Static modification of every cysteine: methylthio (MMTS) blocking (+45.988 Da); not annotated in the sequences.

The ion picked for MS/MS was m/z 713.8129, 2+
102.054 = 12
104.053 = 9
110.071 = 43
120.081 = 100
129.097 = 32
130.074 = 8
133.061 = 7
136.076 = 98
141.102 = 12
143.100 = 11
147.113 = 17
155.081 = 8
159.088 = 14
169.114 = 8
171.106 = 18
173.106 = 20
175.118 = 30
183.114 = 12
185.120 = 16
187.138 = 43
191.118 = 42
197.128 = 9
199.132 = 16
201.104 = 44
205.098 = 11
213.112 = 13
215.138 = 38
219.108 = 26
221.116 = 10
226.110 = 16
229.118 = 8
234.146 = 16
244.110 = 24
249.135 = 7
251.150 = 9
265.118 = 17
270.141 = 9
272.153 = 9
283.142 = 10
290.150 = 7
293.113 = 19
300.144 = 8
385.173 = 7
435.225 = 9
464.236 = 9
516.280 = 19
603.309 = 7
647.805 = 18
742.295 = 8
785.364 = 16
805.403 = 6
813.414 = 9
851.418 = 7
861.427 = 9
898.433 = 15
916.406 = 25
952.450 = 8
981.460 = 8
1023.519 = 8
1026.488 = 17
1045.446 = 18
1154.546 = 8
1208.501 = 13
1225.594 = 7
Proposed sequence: AFYEMSSFTESK (almost certain)
Modifications: none | Chemical formula: C64H91N13O22S | Monoisotopic mass: 1425.6122 Da | Mass error: -0.7 ppm
Interpreted peaks: imm(E) at 102.054, imm(M) at 104.053, imm(F) at 120.081, imm(Y) at 136.076, y1 at 147.113, a2 at 191.118, b2-18 at 201.104, y2 at 234.146, y4 at 464.236, y7 at 785.364, y8 at 916.406, y9 at 1045.446, y10 at 1208.501

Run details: This one is from Gallus gallus. Conditions of this sample: strain: specific-pathogen-free White Leghorn; material: spleen; time: 4 days post-infection. Protease: trypsin. MS used: Q Exactive.